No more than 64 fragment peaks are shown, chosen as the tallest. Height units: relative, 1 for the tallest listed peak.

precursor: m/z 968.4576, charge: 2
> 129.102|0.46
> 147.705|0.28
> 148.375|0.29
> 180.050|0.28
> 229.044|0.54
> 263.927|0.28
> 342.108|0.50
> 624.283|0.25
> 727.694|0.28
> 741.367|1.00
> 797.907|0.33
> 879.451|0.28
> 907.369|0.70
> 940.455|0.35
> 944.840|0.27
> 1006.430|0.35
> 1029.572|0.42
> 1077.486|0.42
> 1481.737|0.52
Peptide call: KNLDSTTVAVHGEEIYC[+57.0215], probability 0.90
Molecular formula: C82H130N22O30S
Calculated mass: 1934.9044 Da
Error: -1.9 ppm
Explained intensity: 58%
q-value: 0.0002
Protein: Cysteine and glycine-rich protein 1 (CSRP1, P21291)
Taxon: Homo sapiens
Neutral mass: 1934.901 Da
Order not fixed by the main ion series: K1-V8, H11-E14
Explained peaks:
342.108,y(2)
907.369,y(7)
1006.430,y(8)
1077.486,y(9)
1029.572,b(10)
1481.737,b(14)
741.367,b(14) 2+
797.907,b(15) 2+
879.451,b(16) 2+

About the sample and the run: The sample analysed here came from Homo sapiens. The sample: material: frontal cortex; clinical group: Alzheimer's disease. Cleavage enzyme: Lys-N. Fragmentation: HCD; instrument: Orbitrap Eclipse.